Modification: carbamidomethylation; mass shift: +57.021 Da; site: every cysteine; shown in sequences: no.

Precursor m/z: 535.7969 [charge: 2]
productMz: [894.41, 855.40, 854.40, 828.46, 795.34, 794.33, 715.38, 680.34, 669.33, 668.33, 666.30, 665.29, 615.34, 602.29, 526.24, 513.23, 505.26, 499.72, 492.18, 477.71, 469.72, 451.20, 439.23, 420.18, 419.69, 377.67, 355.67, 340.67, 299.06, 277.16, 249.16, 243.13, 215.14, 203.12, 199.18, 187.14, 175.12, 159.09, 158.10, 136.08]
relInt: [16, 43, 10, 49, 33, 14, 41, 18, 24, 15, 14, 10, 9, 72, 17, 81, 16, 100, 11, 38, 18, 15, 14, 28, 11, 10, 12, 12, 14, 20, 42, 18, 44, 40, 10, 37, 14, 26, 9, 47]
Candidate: EILIYYTR
Confidence: 0.99
Calculated mass: 1069.5808 Da
Bonds covered: 5 of 7
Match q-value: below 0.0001
Peak assignments:
175.12: y1
439.23: y3
602.29: y4
715.38: y5
828.46: y6
243.13: b2
215.14: a2
136.08: Y immonium

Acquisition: This one is from Moorella thermoacetica ATCC 39073. The sample: strain: ATCC 39073. The digestion used trypsin. Spectra were recorded on Orbitrap Fusion Lumos using HCD fragmentation.